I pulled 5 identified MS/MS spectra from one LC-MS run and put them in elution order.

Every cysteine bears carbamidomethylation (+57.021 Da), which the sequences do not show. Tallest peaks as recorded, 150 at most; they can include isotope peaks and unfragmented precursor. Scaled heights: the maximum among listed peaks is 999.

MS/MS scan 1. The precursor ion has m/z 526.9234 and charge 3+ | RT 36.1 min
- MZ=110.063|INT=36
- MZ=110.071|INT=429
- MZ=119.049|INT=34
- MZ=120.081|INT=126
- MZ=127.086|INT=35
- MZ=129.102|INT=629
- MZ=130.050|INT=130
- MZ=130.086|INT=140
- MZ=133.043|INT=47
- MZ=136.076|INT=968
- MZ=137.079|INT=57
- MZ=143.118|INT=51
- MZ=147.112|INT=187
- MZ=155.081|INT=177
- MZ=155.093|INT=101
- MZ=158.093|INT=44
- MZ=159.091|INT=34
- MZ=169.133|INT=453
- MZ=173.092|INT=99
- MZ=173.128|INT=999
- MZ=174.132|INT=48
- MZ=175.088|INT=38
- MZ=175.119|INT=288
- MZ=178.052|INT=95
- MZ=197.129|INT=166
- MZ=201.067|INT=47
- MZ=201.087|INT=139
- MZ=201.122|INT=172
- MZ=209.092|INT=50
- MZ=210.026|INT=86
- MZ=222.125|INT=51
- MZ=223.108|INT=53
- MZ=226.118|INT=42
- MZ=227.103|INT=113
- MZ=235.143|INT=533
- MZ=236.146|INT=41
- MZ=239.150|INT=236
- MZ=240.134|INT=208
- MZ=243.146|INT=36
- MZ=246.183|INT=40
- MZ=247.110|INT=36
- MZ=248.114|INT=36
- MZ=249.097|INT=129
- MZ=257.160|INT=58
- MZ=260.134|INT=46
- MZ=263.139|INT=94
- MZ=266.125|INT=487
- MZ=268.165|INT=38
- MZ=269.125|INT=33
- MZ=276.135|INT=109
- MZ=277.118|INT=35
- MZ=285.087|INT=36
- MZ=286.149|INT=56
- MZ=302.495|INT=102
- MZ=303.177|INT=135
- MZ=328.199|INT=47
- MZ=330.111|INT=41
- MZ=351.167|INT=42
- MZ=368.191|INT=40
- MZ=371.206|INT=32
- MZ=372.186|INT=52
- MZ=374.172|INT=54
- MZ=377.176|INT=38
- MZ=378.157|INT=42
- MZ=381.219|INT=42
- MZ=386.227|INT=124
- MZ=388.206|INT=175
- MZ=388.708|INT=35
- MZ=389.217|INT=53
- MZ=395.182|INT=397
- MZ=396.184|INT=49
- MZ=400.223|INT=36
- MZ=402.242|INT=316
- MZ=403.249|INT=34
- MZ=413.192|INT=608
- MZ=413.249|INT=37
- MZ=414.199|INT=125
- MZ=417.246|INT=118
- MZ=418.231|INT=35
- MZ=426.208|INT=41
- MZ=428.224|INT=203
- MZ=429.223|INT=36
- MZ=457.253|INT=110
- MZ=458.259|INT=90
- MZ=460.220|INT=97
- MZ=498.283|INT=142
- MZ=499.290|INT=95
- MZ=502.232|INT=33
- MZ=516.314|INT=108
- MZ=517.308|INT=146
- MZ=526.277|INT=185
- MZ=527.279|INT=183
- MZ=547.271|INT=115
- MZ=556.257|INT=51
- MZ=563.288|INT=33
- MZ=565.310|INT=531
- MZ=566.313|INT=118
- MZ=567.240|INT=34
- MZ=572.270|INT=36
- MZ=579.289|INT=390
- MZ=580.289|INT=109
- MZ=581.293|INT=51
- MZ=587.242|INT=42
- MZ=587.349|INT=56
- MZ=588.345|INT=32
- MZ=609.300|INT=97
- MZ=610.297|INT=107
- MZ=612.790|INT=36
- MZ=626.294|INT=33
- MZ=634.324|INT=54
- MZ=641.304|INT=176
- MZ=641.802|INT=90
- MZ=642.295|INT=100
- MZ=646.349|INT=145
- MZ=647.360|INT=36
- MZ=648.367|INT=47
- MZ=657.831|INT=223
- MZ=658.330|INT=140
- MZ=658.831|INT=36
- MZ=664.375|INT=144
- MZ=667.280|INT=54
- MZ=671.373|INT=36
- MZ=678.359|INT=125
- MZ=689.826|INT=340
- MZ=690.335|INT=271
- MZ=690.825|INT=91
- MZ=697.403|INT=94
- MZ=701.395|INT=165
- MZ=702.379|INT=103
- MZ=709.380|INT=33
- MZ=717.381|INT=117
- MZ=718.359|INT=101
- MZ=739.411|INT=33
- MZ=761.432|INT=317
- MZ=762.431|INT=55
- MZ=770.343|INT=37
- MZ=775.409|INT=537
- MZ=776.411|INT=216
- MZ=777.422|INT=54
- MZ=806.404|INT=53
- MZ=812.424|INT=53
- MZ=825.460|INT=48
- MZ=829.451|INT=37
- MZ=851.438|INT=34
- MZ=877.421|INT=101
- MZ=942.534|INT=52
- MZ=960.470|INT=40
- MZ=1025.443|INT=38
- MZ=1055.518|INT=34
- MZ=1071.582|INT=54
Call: SLPGLSM(+15.99)CAEDRVK
Reliability: 0.95
Not ruled out: n/a
Annotation: 129.10: y1-H2O; 130.09: y1-NH3; 133.04: C(cam) immonium; 147.11: y1; 173.13: a2; 174.13: a2 iso1; 201.12: b2; 246.18: y2; 460.22: y12³⁺; 517.31: y4; 556.26: y9²⁺; 609.30: y11-CH4SO²⁺; 612.79: y10²⁺; 641.30: y11²⁺; 641.80: y11²⁺ iso1; 646.35: y5; 657.83: y12-CH4SO²⁺; 658.33: y12-CH4SO²⁺ iso1; 658.83: y12-CH4SO²⁺ iso2; 689.83: y12²⁺; 717.38: y6; 877.42: y7

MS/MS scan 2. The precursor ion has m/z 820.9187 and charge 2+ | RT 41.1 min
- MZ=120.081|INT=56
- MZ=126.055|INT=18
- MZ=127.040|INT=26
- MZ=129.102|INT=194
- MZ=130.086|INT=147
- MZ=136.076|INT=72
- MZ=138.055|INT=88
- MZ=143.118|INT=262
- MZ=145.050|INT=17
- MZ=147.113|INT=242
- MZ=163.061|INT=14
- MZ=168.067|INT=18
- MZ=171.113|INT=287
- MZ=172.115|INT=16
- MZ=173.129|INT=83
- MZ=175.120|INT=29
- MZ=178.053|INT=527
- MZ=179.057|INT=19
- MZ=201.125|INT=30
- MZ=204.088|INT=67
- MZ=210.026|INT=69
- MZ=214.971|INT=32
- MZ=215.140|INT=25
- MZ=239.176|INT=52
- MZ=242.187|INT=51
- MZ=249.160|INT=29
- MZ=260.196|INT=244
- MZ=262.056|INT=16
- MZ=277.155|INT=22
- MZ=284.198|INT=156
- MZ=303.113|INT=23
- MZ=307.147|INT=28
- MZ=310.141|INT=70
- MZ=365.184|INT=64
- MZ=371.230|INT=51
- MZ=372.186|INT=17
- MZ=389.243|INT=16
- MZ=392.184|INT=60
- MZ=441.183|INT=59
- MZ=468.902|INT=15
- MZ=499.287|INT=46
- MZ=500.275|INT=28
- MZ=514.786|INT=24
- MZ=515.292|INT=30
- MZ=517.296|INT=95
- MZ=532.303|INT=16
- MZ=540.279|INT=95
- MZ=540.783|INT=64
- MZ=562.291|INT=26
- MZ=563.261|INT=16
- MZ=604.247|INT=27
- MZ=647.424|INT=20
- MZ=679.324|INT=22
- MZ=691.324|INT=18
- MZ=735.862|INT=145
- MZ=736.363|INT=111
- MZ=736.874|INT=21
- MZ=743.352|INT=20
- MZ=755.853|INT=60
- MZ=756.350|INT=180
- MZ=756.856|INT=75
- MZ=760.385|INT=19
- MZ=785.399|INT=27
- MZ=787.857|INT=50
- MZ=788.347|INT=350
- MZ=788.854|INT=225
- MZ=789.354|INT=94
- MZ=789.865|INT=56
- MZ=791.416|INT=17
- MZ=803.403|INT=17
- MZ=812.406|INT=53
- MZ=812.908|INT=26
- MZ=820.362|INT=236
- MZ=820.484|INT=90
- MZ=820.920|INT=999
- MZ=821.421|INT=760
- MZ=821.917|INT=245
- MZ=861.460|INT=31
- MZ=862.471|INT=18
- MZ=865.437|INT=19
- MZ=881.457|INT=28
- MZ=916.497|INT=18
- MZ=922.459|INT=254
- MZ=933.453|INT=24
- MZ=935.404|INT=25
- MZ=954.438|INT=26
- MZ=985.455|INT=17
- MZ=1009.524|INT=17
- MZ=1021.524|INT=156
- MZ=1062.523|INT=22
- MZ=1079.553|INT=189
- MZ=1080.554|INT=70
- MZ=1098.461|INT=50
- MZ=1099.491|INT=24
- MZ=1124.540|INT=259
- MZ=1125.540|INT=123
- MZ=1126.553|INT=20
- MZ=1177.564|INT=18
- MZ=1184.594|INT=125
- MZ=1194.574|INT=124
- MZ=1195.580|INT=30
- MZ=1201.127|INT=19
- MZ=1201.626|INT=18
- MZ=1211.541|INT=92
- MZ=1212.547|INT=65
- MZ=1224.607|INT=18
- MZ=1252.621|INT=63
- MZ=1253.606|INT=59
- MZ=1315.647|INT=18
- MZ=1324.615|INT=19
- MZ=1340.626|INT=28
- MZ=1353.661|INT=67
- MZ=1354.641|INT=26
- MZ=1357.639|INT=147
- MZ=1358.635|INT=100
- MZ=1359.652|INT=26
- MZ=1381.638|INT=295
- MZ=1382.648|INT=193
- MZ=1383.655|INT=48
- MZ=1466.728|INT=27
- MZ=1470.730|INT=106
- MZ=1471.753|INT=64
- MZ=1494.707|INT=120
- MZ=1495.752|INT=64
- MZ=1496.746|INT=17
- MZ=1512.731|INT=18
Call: AVLYN(+0.98)YRQN(+0.98)QELK
Reliability: 0.95
Not ruled out: n/a
Annotation: 129.10: y1-H2O; 130.09: y1-NH3; 136.08: Y immonium; 143.12: a2; 147.11: y1; 171.11: b2; 172.12: b2 iso1; 242.19: y2-H2O; 249.16: int(LY-CO); 260.20: y2; 277.16: int(LY); 284.20: b3; 371.23: y3-H2O; 372.19: y6-NH3²⁺; 389.24: y3; 392.18: int(LYN(+0.98)); 499.29: y4-H2O; 500.28: y4-NH3; 517.30: y4; 540.28: y8²⁺; 540.78: y8²⁺ iso1; 562.29: b5; 563.26: int(N(+0.98)YRQ); 679.32: y10²⁺; 691.32: b11²⁺; 735.86: y11²⁺; 736.36: y11²⁺ iso1; 743.35: y6-NH3; 760.39: y6; 785.40: y12²⁺; 812.41: parent-NH3²⁺; 812.91: parent-NH3²⁺ iso1; 820.92: parent²⁺; 821.42: parent²⁺ iso1; 821.92: parent²⁺ iso2; 881.46: b7; 916.50: y7; 1009.52: b8; 1062.52: y8-NH3; 1079.55: y8; 1080.55: y8 iso1; 1124.54: b9; 1125.54: b9 iso1; 1126.55: b9 iso2; 1177.56: y9-NH3; 1194.57: y9; 1195.58: y9 iso1; 1340.63: y10-NH3; 1357.64: y10; 1358.64: y10 iso1; 1381.64: b11; 1382.65: b11 iso1; 1383.66: b11 iso2; 1466.73: a12; 1470.73: y11; 1494.71: b12

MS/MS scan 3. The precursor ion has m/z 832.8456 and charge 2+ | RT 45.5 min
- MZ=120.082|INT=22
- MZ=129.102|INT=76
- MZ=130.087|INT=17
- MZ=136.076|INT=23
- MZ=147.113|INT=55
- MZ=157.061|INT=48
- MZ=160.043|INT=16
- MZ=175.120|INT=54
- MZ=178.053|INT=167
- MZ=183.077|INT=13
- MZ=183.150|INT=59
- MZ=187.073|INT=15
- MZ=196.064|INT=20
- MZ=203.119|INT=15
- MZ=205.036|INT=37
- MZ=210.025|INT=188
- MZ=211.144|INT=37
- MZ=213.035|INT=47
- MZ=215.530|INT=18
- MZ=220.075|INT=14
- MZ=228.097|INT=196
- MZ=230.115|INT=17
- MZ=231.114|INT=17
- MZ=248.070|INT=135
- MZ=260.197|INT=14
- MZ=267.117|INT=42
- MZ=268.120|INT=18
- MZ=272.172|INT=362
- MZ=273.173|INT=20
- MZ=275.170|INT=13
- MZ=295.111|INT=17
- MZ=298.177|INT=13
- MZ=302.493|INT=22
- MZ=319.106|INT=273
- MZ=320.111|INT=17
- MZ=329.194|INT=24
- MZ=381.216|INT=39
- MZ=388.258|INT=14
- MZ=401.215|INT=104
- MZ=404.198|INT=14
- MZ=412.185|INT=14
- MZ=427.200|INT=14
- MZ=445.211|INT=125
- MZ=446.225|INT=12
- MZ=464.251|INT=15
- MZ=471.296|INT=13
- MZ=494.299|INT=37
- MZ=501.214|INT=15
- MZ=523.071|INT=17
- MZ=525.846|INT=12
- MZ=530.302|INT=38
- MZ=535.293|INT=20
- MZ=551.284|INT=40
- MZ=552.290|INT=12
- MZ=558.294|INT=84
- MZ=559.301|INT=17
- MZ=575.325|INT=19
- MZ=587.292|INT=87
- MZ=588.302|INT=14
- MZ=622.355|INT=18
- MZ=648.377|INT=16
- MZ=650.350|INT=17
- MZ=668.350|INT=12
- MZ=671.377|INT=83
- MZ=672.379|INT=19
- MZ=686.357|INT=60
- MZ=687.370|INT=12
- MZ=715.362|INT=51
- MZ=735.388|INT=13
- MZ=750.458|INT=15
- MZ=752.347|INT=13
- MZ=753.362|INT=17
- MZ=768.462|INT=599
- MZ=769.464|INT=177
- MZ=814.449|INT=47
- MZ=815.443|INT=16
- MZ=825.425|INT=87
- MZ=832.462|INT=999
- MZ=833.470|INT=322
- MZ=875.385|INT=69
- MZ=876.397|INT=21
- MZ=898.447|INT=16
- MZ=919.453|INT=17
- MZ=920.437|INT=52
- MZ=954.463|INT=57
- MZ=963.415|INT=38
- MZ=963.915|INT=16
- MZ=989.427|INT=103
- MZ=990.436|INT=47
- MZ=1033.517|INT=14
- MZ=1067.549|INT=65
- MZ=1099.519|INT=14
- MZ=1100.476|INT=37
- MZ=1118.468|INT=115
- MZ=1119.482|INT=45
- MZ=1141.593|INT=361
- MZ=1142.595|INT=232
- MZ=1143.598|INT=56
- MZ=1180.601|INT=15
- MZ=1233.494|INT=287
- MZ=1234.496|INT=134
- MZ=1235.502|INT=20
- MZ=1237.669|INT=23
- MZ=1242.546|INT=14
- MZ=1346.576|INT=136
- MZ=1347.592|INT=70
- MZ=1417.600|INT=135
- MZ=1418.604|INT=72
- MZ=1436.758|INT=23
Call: SCALDQ(+0.98)NCQWEPR
Reliability: 0.99
Not ruled out: n/a
Annotation: 175.12: y1; 220.08: a2; 248.07: b2; 272.17: y2; 273.17: y2 iso1; 319.11: b3; 320.11: b3 iso1; 401.22: y3; 587.29: y4; 715.36: y5; 875.39: y6; 989.43: y7; 990.44: y7 iso1; 1118.47: y8; 1233.49: y9; 1234.50: y9 iso1; 1235.50: y9 iso2; 1346.58: y10; 1417.60: y11; 1418.60: y11 iso1

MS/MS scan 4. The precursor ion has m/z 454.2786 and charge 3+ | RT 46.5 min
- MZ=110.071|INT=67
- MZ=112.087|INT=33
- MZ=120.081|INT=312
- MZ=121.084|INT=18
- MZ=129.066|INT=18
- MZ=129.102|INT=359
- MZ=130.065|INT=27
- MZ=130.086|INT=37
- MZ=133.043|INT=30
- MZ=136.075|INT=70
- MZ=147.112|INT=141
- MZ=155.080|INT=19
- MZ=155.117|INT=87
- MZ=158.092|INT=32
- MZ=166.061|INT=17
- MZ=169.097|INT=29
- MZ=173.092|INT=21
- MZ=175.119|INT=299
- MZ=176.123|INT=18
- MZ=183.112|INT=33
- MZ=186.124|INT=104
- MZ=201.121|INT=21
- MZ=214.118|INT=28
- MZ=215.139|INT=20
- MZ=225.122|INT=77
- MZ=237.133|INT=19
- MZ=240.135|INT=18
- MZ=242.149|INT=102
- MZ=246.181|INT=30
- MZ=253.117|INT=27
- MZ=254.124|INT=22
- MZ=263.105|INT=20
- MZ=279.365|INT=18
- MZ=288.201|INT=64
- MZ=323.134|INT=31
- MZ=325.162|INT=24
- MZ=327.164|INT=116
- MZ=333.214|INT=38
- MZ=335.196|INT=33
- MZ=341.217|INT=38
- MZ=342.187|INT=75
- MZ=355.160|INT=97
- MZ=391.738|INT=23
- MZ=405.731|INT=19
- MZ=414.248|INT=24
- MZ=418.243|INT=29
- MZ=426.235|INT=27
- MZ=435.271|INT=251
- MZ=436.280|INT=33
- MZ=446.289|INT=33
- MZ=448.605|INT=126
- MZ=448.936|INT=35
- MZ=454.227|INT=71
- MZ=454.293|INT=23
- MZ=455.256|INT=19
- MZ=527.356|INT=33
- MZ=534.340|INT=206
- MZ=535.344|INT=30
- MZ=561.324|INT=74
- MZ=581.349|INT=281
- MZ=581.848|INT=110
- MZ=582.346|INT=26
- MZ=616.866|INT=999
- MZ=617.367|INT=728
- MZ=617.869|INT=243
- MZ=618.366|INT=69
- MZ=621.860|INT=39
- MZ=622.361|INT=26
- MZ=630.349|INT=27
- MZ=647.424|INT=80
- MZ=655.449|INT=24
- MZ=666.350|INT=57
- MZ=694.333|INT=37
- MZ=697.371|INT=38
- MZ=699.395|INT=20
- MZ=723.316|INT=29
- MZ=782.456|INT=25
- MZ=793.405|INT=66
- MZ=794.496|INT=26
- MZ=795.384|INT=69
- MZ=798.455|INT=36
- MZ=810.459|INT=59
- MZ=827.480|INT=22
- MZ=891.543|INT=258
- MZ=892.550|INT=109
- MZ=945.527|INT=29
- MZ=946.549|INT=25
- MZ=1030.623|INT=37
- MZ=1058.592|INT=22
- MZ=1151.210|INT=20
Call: KANRPFLVFIR
Reliability: 0.99
Not ruled out: n/a
Annotation: 112.09: R-NH3 immonium; 120.08: F immonium; 121.08: F immonium iso1; 158.09: y1-NH3; 175.12: y1; 176.12: y1 iso1; 183.11: b2-NH3; 288.20: y2; 342.19: int(ANR); 405.73: b7-NH3²⁺; 414.25: b7²⁺; 418.24: y3-NH3; 435.27: y3; 448.61: parent-NH3³⁺; 448.94: parent-NH3³⁺ iso1; 534.34: y4; 535.34: y4 iso1; 581.35: y9²⁺; 581.85: y9²⁺ iso1; 582.35: y9²⁺ iso2; 616.87: y10²⁺; 617.37: y10²⁺ iso1; 617.87: y10²⁺ iso2; 618.37: y10²⁺ iso3; 647.42: y5; 697.37: b6-NH3; 794.50: y6; 810.46: b7-NH3; 891.54: y7; 892.55: y7 iso1; 1030.62: y8-NH3

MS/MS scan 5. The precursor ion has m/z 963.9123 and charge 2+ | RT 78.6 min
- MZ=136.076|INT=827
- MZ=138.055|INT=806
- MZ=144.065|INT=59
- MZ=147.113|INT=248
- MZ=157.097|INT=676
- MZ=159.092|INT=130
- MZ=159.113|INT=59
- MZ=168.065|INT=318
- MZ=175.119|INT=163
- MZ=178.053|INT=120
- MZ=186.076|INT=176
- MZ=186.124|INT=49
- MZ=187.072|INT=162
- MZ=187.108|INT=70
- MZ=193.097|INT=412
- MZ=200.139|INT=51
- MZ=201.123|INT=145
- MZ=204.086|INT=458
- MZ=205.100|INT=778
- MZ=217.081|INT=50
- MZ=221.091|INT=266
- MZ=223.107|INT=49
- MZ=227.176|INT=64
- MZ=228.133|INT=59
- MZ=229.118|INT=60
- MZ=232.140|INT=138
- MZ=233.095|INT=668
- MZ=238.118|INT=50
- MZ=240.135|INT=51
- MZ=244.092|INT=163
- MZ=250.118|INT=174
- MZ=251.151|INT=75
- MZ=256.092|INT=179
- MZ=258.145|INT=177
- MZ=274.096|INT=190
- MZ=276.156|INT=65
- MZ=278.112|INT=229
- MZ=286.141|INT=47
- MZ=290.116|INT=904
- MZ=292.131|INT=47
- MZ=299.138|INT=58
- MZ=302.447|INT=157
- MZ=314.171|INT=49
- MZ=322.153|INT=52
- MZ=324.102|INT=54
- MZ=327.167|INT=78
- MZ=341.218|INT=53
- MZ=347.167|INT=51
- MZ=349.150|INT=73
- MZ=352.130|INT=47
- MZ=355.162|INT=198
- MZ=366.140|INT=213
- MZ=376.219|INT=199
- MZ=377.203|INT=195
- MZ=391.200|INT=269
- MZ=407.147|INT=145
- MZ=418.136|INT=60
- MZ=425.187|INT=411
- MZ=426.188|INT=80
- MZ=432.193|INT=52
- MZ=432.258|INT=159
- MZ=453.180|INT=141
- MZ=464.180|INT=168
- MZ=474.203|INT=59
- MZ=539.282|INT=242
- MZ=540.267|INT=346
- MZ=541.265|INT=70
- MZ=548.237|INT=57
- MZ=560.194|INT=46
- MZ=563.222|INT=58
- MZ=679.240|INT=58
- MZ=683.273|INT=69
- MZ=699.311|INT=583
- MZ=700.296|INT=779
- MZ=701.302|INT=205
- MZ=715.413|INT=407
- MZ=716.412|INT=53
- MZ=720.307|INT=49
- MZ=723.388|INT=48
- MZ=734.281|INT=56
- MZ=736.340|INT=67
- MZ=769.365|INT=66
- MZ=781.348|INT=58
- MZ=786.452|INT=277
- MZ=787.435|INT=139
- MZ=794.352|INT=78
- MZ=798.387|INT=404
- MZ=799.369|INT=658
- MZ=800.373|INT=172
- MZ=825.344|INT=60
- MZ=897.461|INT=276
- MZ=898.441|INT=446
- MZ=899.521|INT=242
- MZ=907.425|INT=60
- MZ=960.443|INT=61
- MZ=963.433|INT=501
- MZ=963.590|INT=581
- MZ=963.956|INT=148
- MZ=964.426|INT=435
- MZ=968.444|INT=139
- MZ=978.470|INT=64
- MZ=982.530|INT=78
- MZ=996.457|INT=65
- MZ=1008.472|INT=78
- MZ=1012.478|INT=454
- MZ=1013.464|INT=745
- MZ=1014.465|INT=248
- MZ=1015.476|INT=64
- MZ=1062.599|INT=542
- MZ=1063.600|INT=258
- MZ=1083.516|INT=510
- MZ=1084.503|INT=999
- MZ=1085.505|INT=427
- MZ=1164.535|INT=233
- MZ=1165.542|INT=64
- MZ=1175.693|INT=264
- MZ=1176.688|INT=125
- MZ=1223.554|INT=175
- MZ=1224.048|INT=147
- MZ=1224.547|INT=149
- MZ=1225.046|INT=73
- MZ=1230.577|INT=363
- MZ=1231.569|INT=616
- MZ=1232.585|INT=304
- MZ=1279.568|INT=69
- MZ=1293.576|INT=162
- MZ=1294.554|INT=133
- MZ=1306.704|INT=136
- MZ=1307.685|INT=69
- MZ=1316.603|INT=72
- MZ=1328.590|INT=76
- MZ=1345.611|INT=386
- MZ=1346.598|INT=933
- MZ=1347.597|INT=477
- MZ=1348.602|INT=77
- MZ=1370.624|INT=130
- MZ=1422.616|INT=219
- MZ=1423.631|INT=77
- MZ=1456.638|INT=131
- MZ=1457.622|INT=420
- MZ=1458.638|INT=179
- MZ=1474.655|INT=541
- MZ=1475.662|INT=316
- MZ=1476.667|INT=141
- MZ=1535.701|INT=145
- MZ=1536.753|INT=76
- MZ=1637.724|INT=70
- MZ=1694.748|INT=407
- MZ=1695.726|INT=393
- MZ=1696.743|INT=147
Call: TMGYQDFADVVCYTQ(+0.98)K
Reliability: 0.99
Not ruled out: n/a
Annotation: 136.08: Y immonium; 147.11: y1; 187.07: int(AD); 193.10: int(GY-CO); 205.10: a2; 221.09: int(GY); 233.10: b2; 244.09: int(QD); 258.15: y2-H2O; 276.16: y2; 286.14: int(ADV); 290.12: b3; 292.13: int(YQ); 314.17: int(DVV); 324.10: int(CY); 349.15: int(GYQ); 352.13: int(MGY); 377.20: y3; 425.19: a4; 426.19: a4 iso1; 453.18: b4; 464.18: int(GYQD); 474.20: int(DVVC); 540.27: y4; 541.27: y4 iso1; 563.22: b5-H2O; 679.24: b6-NH3; 683.27: y5-NH3; 700.30: y5; 701.30: y5 iso1; 781.35: y6-H2O; 799.37: y6; 800.37: y6 iso1; 898.44: y7; 1013.46: y8; 1014.47: y8 iso1; 1015.48: y8 iso2; 1084.50: y9; 1085.51: y9 iso1; 1231.57: y10; 1328.59: y11-H2O; 1346.60: y11; 1347.60: y11 iso1; 1348.60: y11 iso2; 1456.64: y12-H2O; 1457.62: y12-NH3; 1474.66: y12; 1475.66: y12 iso1; 1476.67: y12 iso2; 1637.72: y13; 1694.75: y14

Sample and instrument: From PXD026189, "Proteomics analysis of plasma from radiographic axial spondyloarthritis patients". The sample under study is from Homo sapiens. Plasma proteomics of biologic-naive axial spondyloarthritis patients before and during treatment with the TNF inhibitor adalimumab, sampled at baseline, day 3-5, week 2 and week 14. Patients were classified as responders or non-responders by ASAS20 at week 14 to find markers of treatment effect and response. Conditions of this sample: material: depleted plasma; treatment: adalimumab; clinical group: axial spondyloarthritis, non-responder. The peptides come from proteins digested with trypsin. The mass spectrometer used for acquisition was Q Exactive HF.